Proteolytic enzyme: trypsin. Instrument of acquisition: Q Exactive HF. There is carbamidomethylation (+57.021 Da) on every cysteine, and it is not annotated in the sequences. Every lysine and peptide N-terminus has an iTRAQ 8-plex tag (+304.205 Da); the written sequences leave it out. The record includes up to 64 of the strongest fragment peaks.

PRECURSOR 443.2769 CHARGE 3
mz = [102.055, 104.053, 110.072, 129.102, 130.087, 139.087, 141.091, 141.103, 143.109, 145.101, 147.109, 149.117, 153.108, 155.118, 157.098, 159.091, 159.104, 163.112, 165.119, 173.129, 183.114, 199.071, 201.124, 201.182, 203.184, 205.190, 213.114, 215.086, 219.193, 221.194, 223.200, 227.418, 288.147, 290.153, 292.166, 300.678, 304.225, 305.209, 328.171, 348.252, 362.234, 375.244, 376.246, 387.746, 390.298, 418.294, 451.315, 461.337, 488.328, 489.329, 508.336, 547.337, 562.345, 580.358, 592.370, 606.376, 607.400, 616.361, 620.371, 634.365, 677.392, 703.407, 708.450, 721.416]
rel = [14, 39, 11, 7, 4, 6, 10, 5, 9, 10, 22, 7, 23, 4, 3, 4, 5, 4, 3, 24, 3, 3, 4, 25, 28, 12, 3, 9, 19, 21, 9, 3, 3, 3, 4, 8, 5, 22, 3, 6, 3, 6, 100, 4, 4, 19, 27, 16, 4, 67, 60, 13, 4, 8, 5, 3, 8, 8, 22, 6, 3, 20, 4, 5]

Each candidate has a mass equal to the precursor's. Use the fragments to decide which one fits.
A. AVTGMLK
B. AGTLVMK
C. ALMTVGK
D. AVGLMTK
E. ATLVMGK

ALMTVGK, option C. b and y ions matched in the spectrum: 2 for A, 2 for B, 8 for C, 2 for D and 3 for E.

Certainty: 0.99
Peak labels: 104.053 is Imm-M; 173.129 is int. TV-CO; 201.124 is int. TV; 305.209 is tag ion; 348.252 is a1; 376.246 is b1; 451.315 is y1; 461.337 is a2; 489.329 is b2; 508.336 is y2; 592.370 is a3; 607.400 is y3; 620.371 is b3; 703.407 is b4-H2O; 708.450 is y4; 721.416 is b4